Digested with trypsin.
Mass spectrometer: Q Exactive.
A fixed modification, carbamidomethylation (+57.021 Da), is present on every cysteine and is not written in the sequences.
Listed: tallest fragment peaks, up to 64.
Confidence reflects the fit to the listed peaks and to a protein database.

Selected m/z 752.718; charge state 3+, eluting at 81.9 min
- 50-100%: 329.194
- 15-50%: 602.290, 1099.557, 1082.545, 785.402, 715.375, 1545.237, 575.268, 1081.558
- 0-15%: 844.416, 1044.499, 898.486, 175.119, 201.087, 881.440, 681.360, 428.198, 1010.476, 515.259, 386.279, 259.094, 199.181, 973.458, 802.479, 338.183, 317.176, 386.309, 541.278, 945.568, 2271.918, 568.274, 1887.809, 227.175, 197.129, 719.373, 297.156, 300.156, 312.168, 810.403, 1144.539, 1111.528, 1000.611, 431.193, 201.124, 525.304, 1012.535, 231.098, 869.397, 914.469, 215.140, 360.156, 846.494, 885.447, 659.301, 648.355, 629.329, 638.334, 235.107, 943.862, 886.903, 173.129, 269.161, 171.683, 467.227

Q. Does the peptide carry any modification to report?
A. Nope.

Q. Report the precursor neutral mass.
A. That works out to 2255.132 Da: (m/z − 1.00728) × 3.

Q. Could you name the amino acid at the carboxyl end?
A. Arginine, i.e. R.

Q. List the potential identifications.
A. FPAMQPILNSLAEEISADPGR, secure, 99%

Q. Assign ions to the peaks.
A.
173.129,int(SL-CO)
175.119,y1
201.087,int(AE)
201.124,int(SL)
231.098,int(EE-CO)
259.094,int(EE)
312.168,y3-NH3
329.194,y3
428.198,int(PAMQ)
515.259,y5
525.304,int(PILNS)
575.268,b5
602.290,y6
638.334,int(PAMQPI)
715.375,y7
785.402,b7
844.416,y8
898.486,b8
973.458,y9
1012.535,b9
1044.499,y10
1081.558,b10-H2O
1082.545,b10-NH3
1099.557,b10
Probably co-isolated: ILAGSYNLLSLTEAELTEYR [z=3] - b2 227.175, y2 338.183, y3 467.227, y4 568.274, y5 681.360, b7 719.373, y6 810.403, y7 881.440, y8 1010.476, y9 1111.528